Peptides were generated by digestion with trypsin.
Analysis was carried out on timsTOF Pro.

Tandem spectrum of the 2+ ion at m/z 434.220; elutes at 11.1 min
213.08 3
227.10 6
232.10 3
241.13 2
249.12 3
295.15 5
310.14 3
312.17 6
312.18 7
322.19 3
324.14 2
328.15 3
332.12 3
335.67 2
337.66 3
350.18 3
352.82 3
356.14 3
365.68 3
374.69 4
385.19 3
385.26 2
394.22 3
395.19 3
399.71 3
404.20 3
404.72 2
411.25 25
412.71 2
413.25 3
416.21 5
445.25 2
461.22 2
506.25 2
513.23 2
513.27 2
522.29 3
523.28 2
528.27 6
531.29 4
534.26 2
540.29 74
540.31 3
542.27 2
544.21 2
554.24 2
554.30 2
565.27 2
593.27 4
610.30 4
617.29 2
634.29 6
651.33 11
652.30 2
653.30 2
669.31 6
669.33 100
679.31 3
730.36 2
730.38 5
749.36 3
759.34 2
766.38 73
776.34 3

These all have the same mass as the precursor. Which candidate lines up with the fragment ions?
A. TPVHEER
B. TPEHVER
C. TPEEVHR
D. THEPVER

Result: C, TPEEVHR. Per candidate, the matched b and y ions number 2 for A, 4 for B, 6 for C and 1 for D.

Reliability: 99%
Fragment annotation:
- 227.10: internal PE
- 310.14: b3-H2O
- 312.18: y2
- 328.15: b3
- 374.69: y6-H2O 2+
- 394.22: y3-NH3
- 411.25: y3
- 540.29: y4
- 651.33: y5-H2O
- 652.30: y5-NH3
- 669.33: y5
- 749.36: y6-NH3
- 766.38: y6